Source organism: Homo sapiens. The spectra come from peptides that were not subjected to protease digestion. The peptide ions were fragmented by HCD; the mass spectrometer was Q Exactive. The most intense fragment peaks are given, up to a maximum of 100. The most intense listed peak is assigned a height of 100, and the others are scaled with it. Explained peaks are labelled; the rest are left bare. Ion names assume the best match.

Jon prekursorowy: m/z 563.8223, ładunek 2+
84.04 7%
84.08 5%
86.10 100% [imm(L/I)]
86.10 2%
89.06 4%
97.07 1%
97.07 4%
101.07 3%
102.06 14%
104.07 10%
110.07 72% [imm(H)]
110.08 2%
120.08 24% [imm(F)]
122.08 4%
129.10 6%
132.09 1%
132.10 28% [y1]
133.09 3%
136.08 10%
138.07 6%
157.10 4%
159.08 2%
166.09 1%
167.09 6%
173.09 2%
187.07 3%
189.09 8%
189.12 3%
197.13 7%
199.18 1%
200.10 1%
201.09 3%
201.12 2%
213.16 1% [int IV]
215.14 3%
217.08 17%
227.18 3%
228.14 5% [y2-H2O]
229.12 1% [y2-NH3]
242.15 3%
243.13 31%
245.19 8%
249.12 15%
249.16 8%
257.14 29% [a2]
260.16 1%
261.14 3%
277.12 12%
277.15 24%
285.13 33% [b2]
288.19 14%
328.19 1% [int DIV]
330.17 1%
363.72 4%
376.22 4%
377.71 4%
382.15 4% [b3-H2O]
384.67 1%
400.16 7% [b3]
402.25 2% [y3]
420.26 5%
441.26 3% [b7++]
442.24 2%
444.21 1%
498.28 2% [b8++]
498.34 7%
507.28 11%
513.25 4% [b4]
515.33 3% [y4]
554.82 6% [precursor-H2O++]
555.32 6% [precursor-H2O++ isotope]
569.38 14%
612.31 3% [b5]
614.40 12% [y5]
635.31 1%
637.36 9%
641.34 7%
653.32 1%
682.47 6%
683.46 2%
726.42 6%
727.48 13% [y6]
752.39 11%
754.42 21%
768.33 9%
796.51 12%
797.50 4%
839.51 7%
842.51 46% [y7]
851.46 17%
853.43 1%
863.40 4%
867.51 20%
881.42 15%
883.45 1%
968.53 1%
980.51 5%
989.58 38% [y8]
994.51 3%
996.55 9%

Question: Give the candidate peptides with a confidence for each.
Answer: HFDIVIRNL, probability 99%

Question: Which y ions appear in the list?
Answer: y1, y3, y4, y5, y6, y7 and y8.

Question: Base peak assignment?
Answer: m/z 86.10 is due to imm(L/I), that is, the immonium ion of leucine or isoleucine.

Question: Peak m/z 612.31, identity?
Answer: That's b5 at m/z 612.31, in other words the first 5 residues (HFDIV), charge 1+.